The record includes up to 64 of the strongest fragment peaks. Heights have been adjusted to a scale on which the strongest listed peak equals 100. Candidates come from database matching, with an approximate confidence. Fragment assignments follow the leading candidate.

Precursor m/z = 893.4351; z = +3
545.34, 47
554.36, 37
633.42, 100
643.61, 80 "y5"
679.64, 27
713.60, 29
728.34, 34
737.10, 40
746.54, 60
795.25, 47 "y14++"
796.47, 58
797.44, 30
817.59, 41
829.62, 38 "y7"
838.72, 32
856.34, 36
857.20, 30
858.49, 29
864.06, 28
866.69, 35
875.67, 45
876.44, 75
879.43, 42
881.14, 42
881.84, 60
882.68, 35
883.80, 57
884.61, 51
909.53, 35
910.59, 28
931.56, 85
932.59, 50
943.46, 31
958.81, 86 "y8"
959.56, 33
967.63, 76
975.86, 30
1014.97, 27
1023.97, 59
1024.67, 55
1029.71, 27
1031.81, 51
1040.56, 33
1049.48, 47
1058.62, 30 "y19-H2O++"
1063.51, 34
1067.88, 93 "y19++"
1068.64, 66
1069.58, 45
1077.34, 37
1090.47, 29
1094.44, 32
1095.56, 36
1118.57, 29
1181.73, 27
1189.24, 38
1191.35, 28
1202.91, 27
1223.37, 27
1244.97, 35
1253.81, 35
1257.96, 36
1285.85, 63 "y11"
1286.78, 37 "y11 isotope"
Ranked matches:
  DLTNTPTISFTTTPVMEGETFTFK [probable]
Modified residues: none; Error: +0.1 ppm; Matched intensity: 17%; Observed mass: 2677.283 Da; Stretches of unproven order: D1-T5, P6-F10, P14-M16, G18-E19, T20-K24

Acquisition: The study's record names Bathymodiolus thermophilus and Bathymodiolus azoricus. The sample: material: gill tissue. Digestion of the proteins employed trypsin. The fragment scans are low resolution (about ±0.5 m/z).